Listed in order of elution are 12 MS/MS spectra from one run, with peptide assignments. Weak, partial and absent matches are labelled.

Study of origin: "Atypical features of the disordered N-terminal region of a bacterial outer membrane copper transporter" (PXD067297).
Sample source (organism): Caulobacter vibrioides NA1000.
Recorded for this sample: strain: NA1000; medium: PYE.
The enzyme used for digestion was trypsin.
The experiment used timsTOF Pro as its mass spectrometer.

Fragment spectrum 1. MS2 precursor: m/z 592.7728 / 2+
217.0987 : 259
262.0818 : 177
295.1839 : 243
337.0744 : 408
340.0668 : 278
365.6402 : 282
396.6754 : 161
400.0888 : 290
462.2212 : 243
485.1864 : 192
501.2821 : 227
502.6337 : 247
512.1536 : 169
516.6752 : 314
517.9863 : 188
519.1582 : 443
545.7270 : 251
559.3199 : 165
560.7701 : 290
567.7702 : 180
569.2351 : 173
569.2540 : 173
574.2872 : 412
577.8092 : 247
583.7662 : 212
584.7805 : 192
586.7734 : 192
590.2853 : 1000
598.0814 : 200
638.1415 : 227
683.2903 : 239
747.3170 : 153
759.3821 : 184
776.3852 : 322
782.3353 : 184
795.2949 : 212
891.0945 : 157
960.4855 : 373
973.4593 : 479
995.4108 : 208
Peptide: FGGM[Oxidation]SVSEAQR (0.90)
Mods: oxidation on M4 | Molecular formula: C48H77N15O18S | Explained intensity: 20% | Protein: Transposase (CCNA_00548, A0A0H3CAT5) | Taxon: Caulobacter vibrioides
Peak identities: 462.2212 (y8++) | 560.7701 (prec-CH4SO++) | 583.7662 (prec-H2O++) | 590.2853 (y5) | 776.3852 (y7)

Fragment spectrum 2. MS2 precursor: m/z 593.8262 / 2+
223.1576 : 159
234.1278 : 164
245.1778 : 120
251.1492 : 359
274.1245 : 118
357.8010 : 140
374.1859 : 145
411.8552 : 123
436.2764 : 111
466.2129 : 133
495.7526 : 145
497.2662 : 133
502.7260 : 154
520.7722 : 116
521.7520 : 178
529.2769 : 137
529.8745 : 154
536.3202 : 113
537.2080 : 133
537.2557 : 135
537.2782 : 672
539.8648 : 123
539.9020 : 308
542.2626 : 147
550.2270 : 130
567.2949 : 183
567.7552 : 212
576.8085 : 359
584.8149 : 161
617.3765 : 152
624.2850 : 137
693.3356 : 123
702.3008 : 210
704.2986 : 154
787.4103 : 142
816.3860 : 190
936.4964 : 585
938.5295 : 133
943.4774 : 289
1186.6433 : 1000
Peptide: LHALC[Carbamidomethyl]GYKPK (0.90)
Mods: carbamidomethylation on C5 | Molecular formula: C54H87N15O13S | Explained intensity: 28% | Protein: UDP-N-acetylglucosamine 4-epimerase (CCNA_02463, A0A0H3CC61) | Taxon: Caulobacter vibrioides
Peak identities: 223.1576 (a2) | 251.1492 (b2) | 520.7722 (b9++) | 537.2782 (y9++) | 584.8149 (prec-H2O++) | 936.4964 (y8) | 943.4774 (b8)

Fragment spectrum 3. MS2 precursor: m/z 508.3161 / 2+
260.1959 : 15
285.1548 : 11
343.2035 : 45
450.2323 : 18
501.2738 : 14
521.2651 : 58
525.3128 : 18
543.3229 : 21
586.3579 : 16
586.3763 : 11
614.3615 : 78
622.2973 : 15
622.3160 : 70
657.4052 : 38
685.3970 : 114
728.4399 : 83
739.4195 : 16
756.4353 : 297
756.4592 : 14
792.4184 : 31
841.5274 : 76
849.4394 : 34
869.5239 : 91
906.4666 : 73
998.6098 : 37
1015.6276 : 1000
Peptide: RLTATAAAIK (0.99)
Mods: none | Molecular formula: C44H82N14O13 | Explained intensity: 83% | Protein: Phosphate acyltransferase (plsX, Q9A8I5) | Taxon: Caulobacter vibrioides
Peak identities: 260.1959 (y2) | 343.2035 (b7++) | 525.3128 (b5-H2O) | 543.3229 (b5) | 614.3615 (b6) | 657.4052 (a7) | 685.3970 (b7) | 728.4399 (y8-H2O) | 739.4195 (b8-NH3) | 756.4353 (b8) | 841.5274 (a9) | 869.5239 (b9) | 1015.6276 (prec)

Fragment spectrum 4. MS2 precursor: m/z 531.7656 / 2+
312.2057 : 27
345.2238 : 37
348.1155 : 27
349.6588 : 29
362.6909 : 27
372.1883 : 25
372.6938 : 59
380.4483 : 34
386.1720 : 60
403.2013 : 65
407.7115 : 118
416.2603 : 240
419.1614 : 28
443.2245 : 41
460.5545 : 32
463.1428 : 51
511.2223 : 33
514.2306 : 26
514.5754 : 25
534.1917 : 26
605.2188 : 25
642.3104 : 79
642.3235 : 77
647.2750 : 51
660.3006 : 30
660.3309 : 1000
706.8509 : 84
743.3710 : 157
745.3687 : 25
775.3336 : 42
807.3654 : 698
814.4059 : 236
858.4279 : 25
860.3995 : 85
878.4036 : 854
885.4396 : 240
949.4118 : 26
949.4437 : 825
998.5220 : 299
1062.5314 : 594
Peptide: IAAM[Oxidation]EDAGIR (0.99)
Mods: oxidation on M4 | Molecular formula: C43H75N13O16S | Explained intensity: 81% | Protein: Succinate--CoA ligase [ADP-forming] subunit alpha (sucD, A0A0H3C3C4) | Taxon: Caulobacter vibrioides
Peak identities: 345.2238 (y3) | 403.2013 (b4) | 416.2603 (y4) | 419.1614 (internal AAM[Oxidation]E) | 514.2306 (b5-H2O) | 642.3235 (y6-H2O) | 647.2750 (b6) | 660.3309 (y6) | 743.3710 (y7-CH4SO) | 775.3336 (b8) | 807.3654 (y7) | 814.4059 (y8-CH4SO) | 860.3995 (y8-H2O) | 878.4036 (y8) | 885.4396 (y9-CH4SO) | 949.4437 (y9) | 1062.5314 (prec)

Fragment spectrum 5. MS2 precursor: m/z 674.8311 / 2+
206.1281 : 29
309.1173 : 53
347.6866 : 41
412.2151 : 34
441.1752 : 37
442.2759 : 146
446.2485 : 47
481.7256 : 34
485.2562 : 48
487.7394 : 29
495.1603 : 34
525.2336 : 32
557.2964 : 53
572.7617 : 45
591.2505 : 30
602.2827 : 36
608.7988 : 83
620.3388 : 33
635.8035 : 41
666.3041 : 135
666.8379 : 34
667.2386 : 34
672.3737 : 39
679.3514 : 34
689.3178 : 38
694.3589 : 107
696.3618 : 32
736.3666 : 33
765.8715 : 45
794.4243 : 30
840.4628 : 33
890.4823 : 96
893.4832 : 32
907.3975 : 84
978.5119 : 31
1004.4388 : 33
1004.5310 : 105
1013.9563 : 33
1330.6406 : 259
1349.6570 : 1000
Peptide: NTENPVHDPIGR (0.65) / NTENPVHDPLGR (0.35)
Peak identities (best match): 347.6866 (y6++) | 441.1752 (b4-H2O) | 442.2759 (y4) | 557.2964 (y5) | 608.7988 (y11-H2O++) | 694.3589 (y6) | 890.4823 (y8) | 907.3975 (b8) | 1004.4388 (b9) | 1004.5310 (y9)

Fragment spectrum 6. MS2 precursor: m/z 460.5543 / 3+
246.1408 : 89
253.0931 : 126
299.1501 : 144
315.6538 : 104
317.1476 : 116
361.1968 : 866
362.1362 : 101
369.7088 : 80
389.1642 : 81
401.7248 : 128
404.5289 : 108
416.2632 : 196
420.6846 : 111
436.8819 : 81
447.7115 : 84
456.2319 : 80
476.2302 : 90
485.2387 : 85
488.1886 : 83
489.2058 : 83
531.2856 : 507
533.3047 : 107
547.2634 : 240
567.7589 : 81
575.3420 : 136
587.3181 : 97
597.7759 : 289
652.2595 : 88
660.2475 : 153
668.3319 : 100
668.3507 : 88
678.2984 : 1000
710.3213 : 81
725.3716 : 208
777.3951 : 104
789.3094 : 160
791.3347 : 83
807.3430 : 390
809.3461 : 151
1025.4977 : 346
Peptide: APWGGWGHDGAIR (0.90)
Mods: none | Molecular formula: C63H86N20O16 | Explained intensity: 29% | Protein: TonB-dependent receptor (CCNA_01830, A0A0H3CAE7) | Taxon: Caulobacter vibrioides
Peak identities: 404.5289 (y11+++) | 416.2632 (y4) | 436.8819 (y12+++) | 447.7115 (y8-NH3++) | 456.2319 (y8++) | 476.2302 (y9-NH3++) | 531.2856 (y5) | 597.7759 (y11-NH3++) | 668.3507 (y6) | 725.3716 (y7) | 1025.4977 (y10)

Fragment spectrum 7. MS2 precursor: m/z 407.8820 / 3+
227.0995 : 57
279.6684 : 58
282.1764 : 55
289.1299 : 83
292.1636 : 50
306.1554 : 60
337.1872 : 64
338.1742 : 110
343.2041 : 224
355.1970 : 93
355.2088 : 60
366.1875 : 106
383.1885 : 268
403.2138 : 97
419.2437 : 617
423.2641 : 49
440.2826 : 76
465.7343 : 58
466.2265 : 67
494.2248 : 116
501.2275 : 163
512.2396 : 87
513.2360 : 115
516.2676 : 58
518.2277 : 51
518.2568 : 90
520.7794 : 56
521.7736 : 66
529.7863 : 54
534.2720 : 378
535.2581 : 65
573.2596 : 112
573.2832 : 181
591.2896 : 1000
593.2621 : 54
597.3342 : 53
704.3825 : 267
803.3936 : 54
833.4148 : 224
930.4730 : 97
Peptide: YKPELGDLMR (0.99)
Mods: none | Molecular formula: C54H88N14O16S | Explained intensity: 65% | Protein: Aminopeptidase N (pepN, P37893) | Taxon: Caulobacter vibrioides
Peak identities: 289.1299 (y2-NH3) | 292.1636 (b2) | 306.1554 (y2) | 337.1872 (internal KPE-H2O) | 355.1970 (internal KPE) | 419.2437 (y3) | 465.7343 (y8++) | 501.2275 (b4-NH3) | 516.2676 (y4-H2O) | 518.2568 (b4) | 520.7794 (y9-H2O++) | 529.7863 (y9++) | 534.2720 (y4) | 573.2832 (y5-H2O) | 591.2896 (y5) | 704.3825 (y6) | 803.3936 (b7) | 833.4148 (y7) | 930.4730 (y8)

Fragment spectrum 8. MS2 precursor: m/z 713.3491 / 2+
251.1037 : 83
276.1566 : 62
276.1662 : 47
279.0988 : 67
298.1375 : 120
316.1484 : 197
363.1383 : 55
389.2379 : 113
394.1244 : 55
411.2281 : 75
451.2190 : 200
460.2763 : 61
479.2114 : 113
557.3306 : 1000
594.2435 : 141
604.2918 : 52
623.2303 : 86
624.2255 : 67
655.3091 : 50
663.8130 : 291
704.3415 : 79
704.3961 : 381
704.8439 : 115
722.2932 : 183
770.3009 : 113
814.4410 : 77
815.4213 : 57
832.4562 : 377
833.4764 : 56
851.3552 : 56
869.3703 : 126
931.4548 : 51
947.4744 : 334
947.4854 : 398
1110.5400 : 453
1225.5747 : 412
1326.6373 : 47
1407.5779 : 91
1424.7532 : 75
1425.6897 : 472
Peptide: VTDYDQFPALEK (0.99)
Mods: none | Molecular formula: C65H96N14O22 | Explained intensity: 85% | Protein: Isoleucine--tRNA ligase (ileS, Q9AAA5) | Taxon: Caulobacter vibrioides
Peak identities: 251.1037 (internal DY-CO) | 276.1566 (y2) | 279.0988 (internal DY) | 298.1375 (b3-H2O) | 316.1484 (b3) | 389.2379 (y3) | 394.1244 (internal DYD) | 451.2190 (a4) | 460.2763 (y4) | 479.2114 (b4) | 557.3306 (y5) | 594.2435 (b5) | 604.2918 (y10-H2O++) | 655.3091 (y11-NH3++) | 663.8130 (y11++) | 704.3415 (prec-H2O++) | 704.3961 (y6) | 704.8439 (prec-NH3++) | 722.2932 (b6) | 814.4410 (y7-H2O) | 815.4213 (y7-NH3) | 832.4562 (y7) | 851.3552 (b7-H2O) | 869.3703 (b7) | 947.4854 (y8) | 1110.5400 (y9) | 1225.5747 (y10) | 1326.6373 (y11) | 1425.6897 (prec)

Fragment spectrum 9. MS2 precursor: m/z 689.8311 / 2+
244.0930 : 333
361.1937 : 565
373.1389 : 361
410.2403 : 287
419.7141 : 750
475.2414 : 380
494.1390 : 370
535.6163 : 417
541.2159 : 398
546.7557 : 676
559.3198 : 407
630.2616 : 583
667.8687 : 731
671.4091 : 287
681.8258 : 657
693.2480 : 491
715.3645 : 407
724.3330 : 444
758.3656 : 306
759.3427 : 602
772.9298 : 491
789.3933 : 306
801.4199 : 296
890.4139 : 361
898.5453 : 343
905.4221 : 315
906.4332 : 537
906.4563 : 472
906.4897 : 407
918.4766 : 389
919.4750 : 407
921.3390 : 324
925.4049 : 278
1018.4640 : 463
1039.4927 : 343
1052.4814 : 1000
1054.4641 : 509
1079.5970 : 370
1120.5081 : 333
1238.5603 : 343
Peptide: AALAM[Oxidation]FPANDWR (0.90)
Mods: oxidation on M5 | Molecular formula: C62H91N17O17S | Explained intensity: 18% | Protein: Octaprenyl diphosphate synthase (CCNA_02198, A0A0H3C986) | Taxon: Caulobacter vibrioides
Peak identities: 361.1937 (y2) | 410.2403 (b5-CH4SO) | 758.3656 (y6) | 789.3933 (b8) | 905.4221 (y7) | 1018.4640 (b10) | 1052.4814 (y8)

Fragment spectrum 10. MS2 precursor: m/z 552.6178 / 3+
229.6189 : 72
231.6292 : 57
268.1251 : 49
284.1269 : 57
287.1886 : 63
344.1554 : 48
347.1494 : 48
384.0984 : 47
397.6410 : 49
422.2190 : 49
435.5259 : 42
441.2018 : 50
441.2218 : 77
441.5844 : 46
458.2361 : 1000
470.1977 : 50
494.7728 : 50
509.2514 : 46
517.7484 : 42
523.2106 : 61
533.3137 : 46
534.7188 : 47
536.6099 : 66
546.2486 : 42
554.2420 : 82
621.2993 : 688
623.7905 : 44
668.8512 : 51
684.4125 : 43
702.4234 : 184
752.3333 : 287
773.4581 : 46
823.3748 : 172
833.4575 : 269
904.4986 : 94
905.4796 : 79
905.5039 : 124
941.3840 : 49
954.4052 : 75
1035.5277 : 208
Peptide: KAILFEMAMYPGER (0.90)
Mods: none | Molecular formula: C75H118N18O20S2 | Explained intensity: 69% | Protein: Xaa-pro dipeptidyl-peptidase (CCNA_02237, A0A0H3CBJ5) | Taxon: Caulobacter vibrioides
Peak identities: 229.6189 (y4++) | 287.1886 (b5++) | 344.1554 (y3-NH3) | 441.2018 (y4-NH3) | 458.2361 (y4) | 621.2993 (y5) | 684.4125 (b6-H2O) | 702.4234 (b6) | 752.3333 (y6) | 823.3748 (y7) | 833.4575 (b7) | 904.4986 (b8) | 954.4052 (y8) | 1035.5277 (b9)

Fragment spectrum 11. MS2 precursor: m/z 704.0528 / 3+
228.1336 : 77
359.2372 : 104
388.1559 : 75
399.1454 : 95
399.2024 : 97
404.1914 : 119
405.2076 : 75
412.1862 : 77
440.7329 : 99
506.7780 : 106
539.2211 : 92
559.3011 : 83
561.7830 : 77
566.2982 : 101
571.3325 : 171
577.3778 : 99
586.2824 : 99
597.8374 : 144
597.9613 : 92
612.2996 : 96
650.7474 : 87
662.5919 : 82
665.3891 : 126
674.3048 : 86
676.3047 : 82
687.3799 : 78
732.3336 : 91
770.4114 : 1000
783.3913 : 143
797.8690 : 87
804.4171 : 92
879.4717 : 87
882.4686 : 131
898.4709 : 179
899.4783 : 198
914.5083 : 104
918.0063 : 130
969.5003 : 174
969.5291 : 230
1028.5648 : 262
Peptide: FQQLLNGLNIAQPENAIAR (0.90)
Mods: none | Molecular formula: C93H152N28O28 | Explained intensity: 40% | Protein: Carbamoyl phosphate synthase large chain (carB, Q9A4D6) | Taxon: Caulobacter vibrioides
Peak identities: 228.1336 (internal LN) | 359.2372 (y3) | 404.1914 (b3) | 440.7329 (y8-H2O++) | 770.4114 (y7) | 898.4709 (y8) | 899.4783 (y8 13C) | 914.5083 (b8) | 918.0063 (y17++) | 969.5003 (y9)

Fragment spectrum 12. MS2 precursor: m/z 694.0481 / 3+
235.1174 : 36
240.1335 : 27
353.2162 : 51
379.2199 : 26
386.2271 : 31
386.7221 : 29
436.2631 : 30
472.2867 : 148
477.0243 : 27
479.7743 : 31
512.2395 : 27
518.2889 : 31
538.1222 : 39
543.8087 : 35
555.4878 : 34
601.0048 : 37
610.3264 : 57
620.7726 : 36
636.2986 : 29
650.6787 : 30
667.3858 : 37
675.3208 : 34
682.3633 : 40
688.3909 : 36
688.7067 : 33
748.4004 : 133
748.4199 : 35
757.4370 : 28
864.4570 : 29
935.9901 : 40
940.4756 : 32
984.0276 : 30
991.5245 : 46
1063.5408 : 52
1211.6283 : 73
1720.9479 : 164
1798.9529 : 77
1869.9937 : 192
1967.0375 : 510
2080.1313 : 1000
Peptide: LPAAIAPHVFSDIFETPVR (0.99)
Mods: none | Molecular formula: C98H150N24O26 | Explained intensity: 70% | Protein: Glucokinase (CCNA_02549, A0A0H3CAT2) | Taxon: Caulobacter vibrioides
Peak identities: 240.1335 (internal PAA) | 353.2162 (b4) | 386.2271 (b8++) | 472.2867 (y4) | 543.8087 (b11-H2O++) | 610.3264 (b12++) | 748.4004 (y6) | 864.4570 (y15++) | 984.0276 (y18++) | 1063.5408 (y9) | 1798.9529 (y16) | 1869.9937 (y17) | 1967.0375 (y18) | 2080.1313 (prec)